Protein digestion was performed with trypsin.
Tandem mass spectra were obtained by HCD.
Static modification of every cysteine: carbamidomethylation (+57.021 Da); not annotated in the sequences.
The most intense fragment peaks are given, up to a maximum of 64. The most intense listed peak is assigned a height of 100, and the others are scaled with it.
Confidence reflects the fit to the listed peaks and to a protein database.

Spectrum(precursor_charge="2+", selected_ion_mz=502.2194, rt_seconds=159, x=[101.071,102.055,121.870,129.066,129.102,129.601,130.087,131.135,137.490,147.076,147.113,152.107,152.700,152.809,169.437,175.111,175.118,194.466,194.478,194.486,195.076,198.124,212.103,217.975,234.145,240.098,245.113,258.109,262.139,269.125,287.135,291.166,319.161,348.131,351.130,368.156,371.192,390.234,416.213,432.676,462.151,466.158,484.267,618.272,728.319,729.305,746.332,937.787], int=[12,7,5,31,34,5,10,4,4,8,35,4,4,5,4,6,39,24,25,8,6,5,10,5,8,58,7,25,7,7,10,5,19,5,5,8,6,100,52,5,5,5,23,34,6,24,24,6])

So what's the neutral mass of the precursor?
1002.424 Da = 2 × (m/z − 1.00728).

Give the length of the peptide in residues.
Peptide length = 9 residues.

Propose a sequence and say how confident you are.
1. EQQDSPGN(deam)K, 99%

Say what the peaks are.
y1 (147.11); y2 (262.14); y3 (319.16); y4 (416.21); y6 (618.27); y7 (746.33); b2 (258.11); y1-H2O (129.10); y1-NH3 (130.09); y2-NH3 (245.11); y7-H2O (728.32); y7-NH3 (729.31); b2-H2O (240.10); b3-H2O (368.16); a1 (102.06); Q immonium (101.07)

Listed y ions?
y1, y2, y3, y4, y6 and y7.

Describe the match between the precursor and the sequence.
The error is -1.2 ppm, given a calculated m/z of 502.2200.

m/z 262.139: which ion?
The identity of the m/z 262.139 peak is y2: the last 2 residues (NK), charge 1+.